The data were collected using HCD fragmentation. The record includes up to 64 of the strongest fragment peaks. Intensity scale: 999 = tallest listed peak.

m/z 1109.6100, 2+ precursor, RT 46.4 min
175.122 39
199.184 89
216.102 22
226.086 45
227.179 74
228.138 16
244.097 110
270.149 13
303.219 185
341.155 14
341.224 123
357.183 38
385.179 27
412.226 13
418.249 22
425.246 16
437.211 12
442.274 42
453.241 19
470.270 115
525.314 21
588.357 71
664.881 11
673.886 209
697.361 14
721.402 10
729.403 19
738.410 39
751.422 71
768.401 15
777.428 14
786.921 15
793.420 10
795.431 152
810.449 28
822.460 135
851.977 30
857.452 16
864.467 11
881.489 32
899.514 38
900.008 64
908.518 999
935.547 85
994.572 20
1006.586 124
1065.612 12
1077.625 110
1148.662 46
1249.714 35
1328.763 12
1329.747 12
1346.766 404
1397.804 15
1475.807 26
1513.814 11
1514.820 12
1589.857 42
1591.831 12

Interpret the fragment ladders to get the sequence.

Precursor at m/z 1109.6100 and 2+, hence neutral mass 2217.205 Da.

y series, C-terminal end first, starting from the mass of water plus a proton (19.018):
y1 175.122: +156.104 = R
y2 303.219: +128.097 = K
y3 418.249: +115.030 = D
y5 588.357: +170.108 = possibly A + V, or G + L/I (order not shown)
y6 751.422: +163.065 = Y
y7 822.460: +71.038 = A
y8 935.547: +113.087 = L/I
y9 1006.586: +71.039 = A
y10 1077.625: +71.039 = A
y11 1148.662: +71.037 = A
y12 1249.714: +101.052 = T
y13 1346.766: +97.052 = P
y14 1475.807: +129.041 = E
y15 1589.857: +114.050 = N
Whole peptide (MH+) minus the last y ion: 628.36 = unidentified residues

Sequence with mass gaps: {628.36}NEPTAAALAY{170.108}DKR. I and L are not distinguished.

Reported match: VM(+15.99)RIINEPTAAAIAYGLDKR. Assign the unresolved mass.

VM(+15.99)RII weighs 628.373, for the gap of 628.36.
GL weighs 170.106, for the gap of 170.108.
Calculated mass 2217.194 Da; observed 2217.205 Da.

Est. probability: 0.99
Peak identities: 175.122 -> y1; 199.184 -> int. II-28; 216.102 -> int. NE-28; 226.086 -> int. NE-18; 227.179 -> int. II; 228.138 -> int. IN; 244.097 -> int. NE; 270.149 -> int. PTA; 303.219 -> y2; 341.155 -> int. NEP; 341.224 -> int. IIN; 357.183 -> int. INE; 412.226 -> int. PTAAA; 418.249 -> y3; 470.270 -> int. IINE; 525.314 -> int. PTAAAI; 588.357 -> y5; 664.881 -> y13-18^2; 673.886 -> y13^2; 729.403 -> y14-18^2; 738.410 -> y14^2; 751.422 -> y6; 786.921 -> y15-17^2; 795.431 -> y15^2; 822.460 -> y7; 851.977 -> y16^2; 899.514 -> y17-18^2; 900.008 -> y17-17^2; 908.518 -> y17^2; 935.547 -> y8; 1006.586 -> y9; 1077.625 -> y10; 1148.662 -> y11; 1249.714 -> y12; 1328.763 -> y13-18; 1329.747 -> y13-17; 1346.766 -> y13; 1475.807 -> y14; 1589.857 -> y15